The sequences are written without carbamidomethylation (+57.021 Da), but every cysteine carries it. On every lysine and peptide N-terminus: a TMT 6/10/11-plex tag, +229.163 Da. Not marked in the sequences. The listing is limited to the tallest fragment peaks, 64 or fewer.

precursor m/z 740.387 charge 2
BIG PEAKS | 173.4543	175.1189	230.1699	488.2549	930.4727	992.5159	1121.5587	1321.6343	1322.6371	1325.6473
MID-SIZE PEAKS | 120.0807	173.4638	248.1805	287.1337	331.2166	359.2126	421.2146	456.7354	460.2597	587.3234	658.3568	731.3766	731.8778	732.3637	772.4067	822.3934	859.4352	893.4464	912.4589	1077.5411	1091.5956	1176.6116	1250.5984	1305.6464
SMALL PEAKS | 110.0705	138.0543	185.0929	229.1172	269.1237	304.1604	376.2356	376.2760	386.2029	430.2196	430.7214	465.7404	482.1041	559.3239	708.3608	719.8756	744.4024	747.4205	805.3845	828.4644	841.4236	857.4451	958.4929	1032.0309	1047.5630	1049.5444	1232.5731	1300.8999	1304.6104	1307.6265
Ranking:
* EQ[Deamidated]VANSAFVER	99%
Mods: deamidation on Q2; Bonds covered: 10 of 10; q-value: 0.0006; Observed mass: 1478.759 Da; Order not shown by the fragments: none
Peak labels: 120.0807 -> F immonium; 175.1189 -> y1; 229.1172 -> int. Q[Deamidated]V; 230.1699 -> whole tag; 287.1337 -> y2-NH3; 304.1604 -> y2; 331.2166 -> a1; 359.2126 -> b1; 386.2029 -> y3-NH3; 460.2597 -> a2; 488.2549 -> b2; 559.3239 -> a3; 587.3234 -> b3; 658.3568 -> b4; 708.3608 -> y6; 731.3766 -> precursor-H2O²⁺; 731.8778 -> precursor-NH3²⁺; 772.4067 -> b5; 805.3845 -> y7-NH3; 841.4236 -> b6-H2O; 859.4352 -> b6; 893.4464 -> y8; 912.4589 -> b7-H2O; 930.4727 -> b7; 992.5159 -> y9; 1049.5444 -> a8; 1077.5411 -> b8; 1121.5587 -> y10; 1176.6116 -> b9; 1305.6464 -> b10

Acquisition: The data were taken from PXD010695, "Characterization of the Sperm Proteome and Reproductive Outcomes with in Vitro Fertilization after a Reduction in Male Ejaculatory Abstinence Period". Sample source (organism): Homo sapiens. The sample: material: sperm from semen; clinical group: normal. Proteins were proteolysed with trypsin. Spectra were acquired by HCD fragmentation; the instrument was Orbitrap Fusion.